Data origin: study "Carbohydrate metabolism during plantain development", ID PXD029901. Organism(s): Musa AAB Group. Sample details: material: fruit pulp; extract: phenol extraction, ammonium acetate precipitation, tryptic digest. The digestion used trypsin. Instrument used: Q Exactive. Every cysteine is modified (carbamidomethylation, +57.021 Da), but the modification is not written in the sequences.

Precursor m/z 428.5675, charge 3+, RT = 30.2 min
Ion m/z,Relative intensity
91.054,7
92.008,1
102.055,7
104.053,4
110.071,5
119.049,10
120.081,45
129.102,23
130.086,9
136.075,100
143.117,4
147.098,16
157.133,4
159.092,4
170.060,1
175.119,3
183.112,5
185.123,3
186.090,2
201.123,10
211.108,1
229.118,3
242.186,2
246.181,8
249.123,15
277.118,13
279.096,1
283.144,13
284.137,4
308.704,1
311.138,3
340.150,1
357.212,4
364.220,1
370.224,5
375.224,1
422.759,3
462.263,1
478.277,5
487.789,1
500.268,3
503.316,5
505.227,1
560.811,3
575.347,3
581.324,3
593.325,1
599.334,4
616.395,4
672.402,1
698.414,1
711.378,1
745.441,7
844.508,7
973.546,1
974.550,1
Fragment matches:
* 102.055 = imm E
* 120.081 = imm F
* 129.102 = y1-18
* 130.086 = y1-17
* 136.075 = imm Y
* 201.123 = EV-28 internal
* 211.108 = EV-18 internal
* 229.118 = EV internal
* 242.186 = LK internal
* 246.181 = y2
* 249.123 = FE-28 internal
* 277.118 = FE internal
* 283.144 = a2
* 308.704 = y5(2+)
* 311.138 = b2
* 357.212 = y3-18
* 364.220 = y6-18(2+)
* 375.224 = y3
* 422.759 = y7(2+)
* 478.277 = y8-18(2+)
* 500.268 = ELKE internal
* 503.316 = y4
* 505.227 = FEVE internal
* 560.811 = y9(2+)
* 616.395 = y5
* 745.441 = y6
* 844.508 = y7
* 973.546 = y8
* 974.550 = y8 M+1
Assignment: YFEVELKEVK
Certainty: likely, 80%
Also possible: YFEVEIKEVK - unlikely, 15%